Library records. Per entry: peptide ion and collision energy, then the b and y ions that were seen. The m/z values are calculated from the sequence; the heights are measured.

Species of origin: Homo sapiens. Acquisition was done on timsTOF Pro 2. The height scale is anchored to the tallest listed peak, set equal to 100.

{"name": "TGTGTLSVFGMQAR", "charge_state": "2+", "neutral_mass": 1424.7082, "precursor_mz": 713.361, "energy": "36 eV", "msms": [[246.156, 6, "y2"], [260.124, 13, "b3"], [317.146, 2, "b4"], [374.215, 12, "y3"], [418.193, 29, "b5"], [505.255, 5, "y4"], [531.277, 12, "b6"], [562.277, 43, "y5"], [618.309, 5, "b7"], [709.345, 100, "y6"], [717.378, 4, "b8"], [808.413, 22, "y7"], [864.446, 9, "b9"], [895.445, 44, "y8"], [921.468, 2, "b10"], [1008.530, 9, "y9"], [1109.577, 9, "y10"], [1166.599, 8, "y11"], [1267.646, 4, "y12"], [1324.668, 3, "y13"]]}

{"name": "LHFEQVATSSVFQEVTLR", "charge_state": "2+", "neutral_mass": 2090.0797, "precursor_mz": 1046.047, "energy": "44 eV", "msms": [[251.150, 41, "b2"], [389.251, 22, "y3"], [398.219, 59, "b3"], [527.261, 47, "b4"], [617.362, 80, "y5"], [655.320, 100, "b5"], [745.420, 49, "y6"], [754.388, 71, "b6"], [892.489, 51, "y7"], [926.473, 63, "b8"]]}

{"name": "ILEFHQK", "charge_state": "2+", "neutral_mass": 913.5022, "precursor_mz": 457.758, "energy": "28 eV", "msms": [[227.175, 100, "b2"], [412.230, 53, "y3"], [559.299, 67, "y4"], [688.341, 57, "y5"], [801.425, 54, "y6"]]}

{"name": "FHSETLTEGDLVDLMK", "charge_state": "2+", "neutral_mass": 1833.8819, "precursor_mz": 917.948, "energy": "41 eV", "msms": [[285.135, 25, "b2"], [501.209, 42, "b4"], [506.264, 40, "y4"], [602.257, 53, "b5"], [605.333, 73, "y5"], [715.341, 100, "b6"], [718.417, 64, "y6"], [816.389, 47, "b7"], [890.465, 27, "y8"], [945.431, 38, "b8"], [1117.480, 71, "b10"], [1120.555, 20, "y10"]]}

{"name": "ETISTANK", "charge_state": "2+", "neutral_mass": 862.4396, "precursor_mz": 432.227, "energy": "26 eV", "msms": [[261.156, 23, "y2"], [332.193, 27, "y3"], [433.241, 31, "y4"], [520.273, 100, "y5"], [633.357, 36, "y6"], [734.404, 32, "y7"]]}

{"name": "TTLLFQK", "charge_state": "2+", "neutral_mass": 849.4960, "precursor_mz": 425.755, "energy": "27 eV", "msms": [[275.171, 55, "y2"], [316.187, 67, "b3"], [422.240, 42, "y3"], [535.324, 100, "y4"], [648.408, 89, "y5"], [749.456, 34, "y6"]]}

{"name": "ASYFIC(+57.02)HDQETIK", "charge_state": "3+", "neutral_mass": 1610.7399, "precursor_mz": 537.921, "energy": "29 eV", "msms": [[260.197, 29, "y2"], [361.245, 41, "y3"], [435.719, 30, "y7(2+)"], [490.287, 18, "y4"], [515.735, 100, "y8(2+)"], [561.737, 17, "b9(2+)"], [572.277, 43, "y9(2+)"], [618.346, 27, "y5"], [645.811, 49, "y10(2+)"], [727.343, 62, "y11(2+)"], [733.324, 17, "b12(2+)"], [733.373, 40, "y6"], [770.859, 38, "y12(2+)"], [870.432, 21, "y7"], [1030.462, 5, "y8"], [1143.546, 19, "y9"], [1290.615, 6, "y10"]]}

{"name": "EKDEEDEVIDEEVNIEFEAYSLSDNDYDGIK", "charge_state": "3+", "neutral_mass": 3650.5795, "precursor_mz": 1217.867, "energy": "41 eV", "msms": [[317.218, 87, "y3"], [432.245, 78, "y4"], [595.309, 40, "y5"], [710.336, 16, "y6"], [730.799, 100, "b12(2+)"], [746.284, 36, "b6"], [780.333, 70, "b13(2+)"], [824.378, 32, "y7"], [868.886, 16, "y15(2+)"], [875.326, 35, "b7"], [893.897, 44, "b15(2+)"], [933.407, 59, "y16(2+)"], [939.405, 56, "y8"], [958.418, 19, "b16(2+)"], [974.395, 73, "b8"], [1026.438, 52, "y9"], [1031.952, 40, "b17(2+)"], [1087.479, 16, "b9"], [1096.474, 79, "b18(2+)"], [1131.992, 35, "b19(2+)"], [1139.521, 44, "y10"], [1213.524, 63, "b20(2+)"], [1225.548, 36, "y21(2+)"], [1226.554, 17, "y11"], [1257.040, 40, "b21(2+)"], [1283.061, 36, "y22(2+)"], [1357.098, 16, "b23(2+)"], [1389.617, 73, "y12"]]}

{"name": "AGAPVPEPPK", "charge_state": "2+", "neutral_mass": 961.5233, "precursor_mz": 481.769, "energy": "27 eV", "msms": [[244.166, 20, "y2"], [297.156, 12, "b4"], [341.218, 79, "y3"], [396.224, 6, "b5"], [470.261, 5, "y4"], [567.314, 100, "y5"], [622.320, 15, "b7"], [666.382, 12, "y6"], [719.372, 27, "b8"], [763.435, 48, "y7"], [834.472, 29, "y8"], [891.493, 24, "y9"]]}

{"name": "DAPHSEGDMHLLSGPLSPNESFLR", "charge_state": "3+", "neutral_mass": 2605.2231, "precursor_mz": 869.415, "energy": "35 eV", "msms": [[421.183, 34, "b4"], [431.725, 32, "y7(2+)"], [435.271, 24, "y3"], [508.215, 29, "b5"], [539.206, 45, "b10(2+)"], [580.309, 16, "y10(2+)"], [595.748, 100, "b11(2+)"], [608.820, 44, "y11(2+)"], [637.258, 42, "b6"], [651.346, 25, "y5"], [652.290, 49, "b12(2+)"], [694.279, 26, "b7"], [695.806, 33, "b13(2+)"], [708.878, 34, "y13(2+)"], [724.317, 17, "b14(2+)"], [765.389, 14, "y6"], [809.306, 16, "b8"], [829.386, 34, "b16(2+)"], [862.442, 15, "y7"], [872.902, 10, "b17(2+)"], [899.469, 45, "y16(2+)"], [940.346, 16, "b9"], [949.474, 27, "y8"], [978.449, 61, "b19(2+)"], [985.494, 9, "y18(2+)"], [1050.015, 9, "y19(2+)"], [1086.487, 20, "b21(2+)"], [1159.611, 34, "y10"], [1162.060, 17, "y21(2+)"], [1216.632, 25, "y11"], [1303.574, 7, "b12"], [1303.664, 16, "y12"]]}

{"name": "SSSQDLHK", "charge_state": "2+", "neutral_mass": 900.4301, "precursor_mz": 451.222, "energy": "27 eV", "msms": [[284.172, 100, "y2"], [390.162, 65, "b4"], [397.256, 49, "y3"], [505.189, 37, "b5"], [512.283, 54, "y4"], [640.341, 45, "y5"], [727.373, 36, "y6"], [814.405, 54, "y7"]]}

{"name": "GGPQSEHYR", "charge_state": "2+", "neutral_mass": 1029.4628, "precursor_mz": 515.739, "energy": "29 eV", "msms": [[212.103, 34, "b3"], [338.182, 83, "y2"], [475.241, 75, "y3"], [604.284, 96, "y4"], [691.316, 93, "y5"], [693.295, 21, "b7"], [819.374, 100, "y6"], [856.358, 20, "b8"], [916.427, 30, "y7"]]}

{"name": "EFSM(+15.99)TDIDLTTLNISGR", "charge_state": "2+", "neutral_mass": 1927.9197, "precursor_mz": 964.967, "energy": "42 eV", "msms": [[319.172, 63, "y3"], [364.150, 17, "b3"], [432.257, 88, "y4"], [511.186, 93, "b4"], [546.299, 100, "y5"], [612.233, 55, "b5"], [659.383, 92, "y6"], [727.260, 40, "b6"], [760.431, 18, "y7"], [840.344, 48, "b7"], [861.479, 75, "y8"], [955.371, 48, "b8"], [974.563, 85, "y9"], [1068.455, 33, "b9"], [1089.590, 60, "y10"], [1202.674, 77, "y11"], [1317.701, 17, "y12"]]}

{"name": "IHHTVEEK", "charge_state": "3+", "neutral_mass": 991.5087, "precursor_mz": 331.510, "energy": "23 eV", "msms": [[276.155, 81, "y2"], [359.188, 98, "b6(2+)"], [371.690, 100, "y6(2+)"], [388.209, 19, "b3"], [405.198, 69, "y3"], [440.220, 98, "y7(2+)"], [489.257, 98, "b4"], [504.266, 74, "y4"], [605.314, 83, "y5"], [742.373, 100, "y6"]]}